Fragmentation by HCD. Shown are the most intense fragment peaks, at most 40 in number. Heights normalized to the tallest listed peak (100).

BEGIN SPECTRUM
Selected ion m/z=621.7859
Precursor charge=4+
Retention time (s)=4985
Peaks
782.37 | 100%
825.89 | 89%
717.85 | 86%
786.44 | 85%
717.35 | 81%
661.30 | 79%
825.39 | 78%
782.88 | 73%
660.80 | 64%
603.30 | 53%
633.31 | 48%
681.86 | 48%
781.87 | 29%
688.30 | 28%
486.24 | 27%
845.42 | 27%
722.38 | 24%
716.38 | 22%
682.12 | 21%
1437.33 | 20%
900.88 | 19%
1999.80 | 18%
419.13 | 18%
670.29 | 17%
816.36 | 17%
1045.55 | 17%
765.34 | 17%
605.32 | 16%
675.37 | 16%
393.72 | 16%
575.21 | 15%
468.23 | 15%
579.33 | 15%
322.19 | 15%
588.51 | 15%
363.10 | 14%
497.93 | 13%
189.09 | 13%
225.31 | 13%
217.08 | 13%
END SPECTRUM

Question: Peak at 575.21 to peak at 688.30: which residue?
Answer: A gap of 113.09 fits leucine or isoleucine (L/I), residue mass 113.08.

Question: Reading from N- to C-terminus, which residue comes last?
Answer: Lysine, symbol K.

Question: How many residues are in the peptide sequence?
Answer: Number of residues: 20.

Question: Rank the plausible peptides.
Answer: C(+57.02)EEVGLFSELDC(+57.02)SLEHEFRK
P(correct): 0.99

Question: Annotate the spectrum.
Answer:
419.13 → b3
575.21 → b5
579.33 → y4
603.30 → y9^2+
660.80 → y10^2+
661.30 → y10^2+ isotope
670.29 → b6-18
688.30 → b6
716.38 → y5
717.35 → y11^2+
781.87 → y12^2+
825.39 → y13^2+
825.89 → y13^2+ isotope
845.42 → y6
1045.55 → y8

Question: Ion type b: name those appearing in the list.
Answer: b3, b5 and b6.

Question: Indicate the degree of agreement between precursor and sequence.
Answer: Theory gives m/z 621.7847; the error is then +1.9 ppm.

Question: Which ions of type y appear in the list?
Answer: y4, y5, y6, y8, y9, y10, y11, y12 and y13.

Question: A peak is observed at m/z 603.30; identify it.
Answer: You are looking at y9^2+ at m/z 603.30, which corresponds to the last 9 residues (CSLEHEFRK), charge 2+.